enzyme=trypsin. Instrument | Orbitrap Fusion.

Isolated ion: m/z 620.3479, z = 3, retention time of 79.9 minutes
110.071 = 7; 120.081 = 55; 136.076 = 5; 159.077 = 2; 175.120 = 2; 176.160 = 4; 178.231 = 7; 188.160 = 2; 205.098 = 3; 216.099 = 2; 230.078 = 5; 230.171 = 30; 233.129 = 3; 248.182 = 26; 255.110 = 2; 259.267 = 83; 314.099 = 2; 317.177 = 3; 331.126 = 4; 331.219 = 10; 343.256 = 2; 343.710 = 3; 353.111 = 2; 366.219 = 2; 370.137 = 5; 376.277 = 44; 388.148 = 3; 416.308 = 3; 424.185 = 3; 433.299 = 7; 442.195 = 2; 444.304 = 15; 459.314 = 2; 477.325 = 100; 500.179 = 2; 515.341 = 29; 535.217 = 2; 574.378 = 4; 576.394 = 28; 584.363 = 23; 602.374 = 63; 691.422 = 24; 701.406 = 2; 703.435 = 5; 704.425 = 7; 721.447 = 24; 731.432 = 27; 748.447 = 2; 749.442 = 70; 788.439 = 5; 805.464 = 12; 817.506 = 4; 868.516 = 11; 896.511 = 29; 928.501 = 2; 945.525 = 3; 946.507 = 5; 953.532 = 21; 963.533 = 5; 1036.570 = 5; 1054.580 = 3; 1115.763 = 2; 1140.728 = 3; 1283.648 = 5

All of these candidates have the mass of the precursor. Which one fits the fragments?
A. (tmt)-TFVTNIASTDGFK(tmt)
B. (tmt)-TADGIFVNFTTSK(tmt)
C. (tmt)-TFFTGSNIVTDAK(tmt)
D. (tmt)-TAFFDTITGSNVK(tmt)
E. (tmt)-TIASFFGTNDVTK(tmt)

The answer is E. b and y ions with a match: 2 for A, 2 for B, 2 for C, 2 for D and 15 for E.

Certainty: high, 99%
Annotated peaks: 477.325 is y2, 749.442 is b5, 602.374 is b4, 120.081 is imm. F, 376.277 is y1, 230.171 is whole tag, 896.511 is b6, 515.341 is b3, 576.394 is y3, 731.432 is b5-H2O, 721.447 is a5, 691.422 is y4, 584.363 is b4-H2O, 953.532 is b7, 444.304 is b2, 805.464 is y5, 868.516 is a6, 331.219 is b1, 230.078 is internal ND, 1036.570 is b8-H2O, 788.439 is y5-NH3, 1283.648 is b10, 963.533 is y7, 946.507 is y7-NH3, 331.126 is internal TND, 574.378 is a4, 388.148 is internal GTND, 205.098 is internal FG, 1054.580 is b8, 416.308 is a2, 945.525 is y7-H2O, 159.077 is internal AS, 459.314 is y2-H2O, 216.099 is internal TN